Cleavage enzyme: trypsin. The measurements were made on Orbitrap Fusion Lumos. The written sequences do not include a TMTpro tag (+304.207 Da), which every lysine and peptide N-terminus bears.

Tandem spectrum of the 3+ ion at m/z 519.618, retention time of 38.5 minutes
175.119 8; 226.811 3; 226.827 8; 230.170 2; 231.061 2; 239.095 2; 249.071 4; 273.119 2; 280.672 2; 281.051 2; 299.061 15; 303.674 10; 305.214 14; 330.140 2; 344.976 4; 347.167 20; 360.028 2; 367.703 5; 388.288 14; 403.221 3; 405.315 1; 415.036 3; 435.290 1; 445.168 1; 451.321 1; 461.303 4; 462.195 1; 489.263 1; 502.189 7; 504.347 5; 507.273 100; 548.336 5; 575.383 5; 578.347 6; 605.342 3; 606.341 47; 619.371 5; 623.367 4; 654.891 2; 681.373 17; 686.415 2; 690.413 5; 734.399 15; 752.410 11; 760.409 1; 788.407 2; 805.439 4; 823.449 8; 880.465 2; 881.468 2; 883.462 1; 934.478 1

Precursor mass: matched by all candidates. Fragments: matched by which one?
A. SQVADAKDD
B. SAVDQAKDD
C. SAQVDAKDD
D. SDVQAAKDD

D fits best. The b and y ions that match come to 7 for A, 6 for B, 6 for C and 9 for D.

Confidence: confident, 99%
Assignments: 249.071 y2, 681.373 y3, 752.410 y4, 823.449 y5, 507.273 b2, 606.341 b3, 734.399 b4, 805.439 b5, 654.891 b7++, 231.061 y2-H2O, 367.703 y4-H2O++, 403.221 y5-H2O++, 934.478 y6-NH3, 489.263 b2-H2O, 788.407 b5-NH3, 578.347 a3, 504.347 internal-AK, 548.336 internal-KD, 575.383 internal-AAK, 619.371 internal-AKD, 690.413 internal-AAKD, 305.214 cleaved tag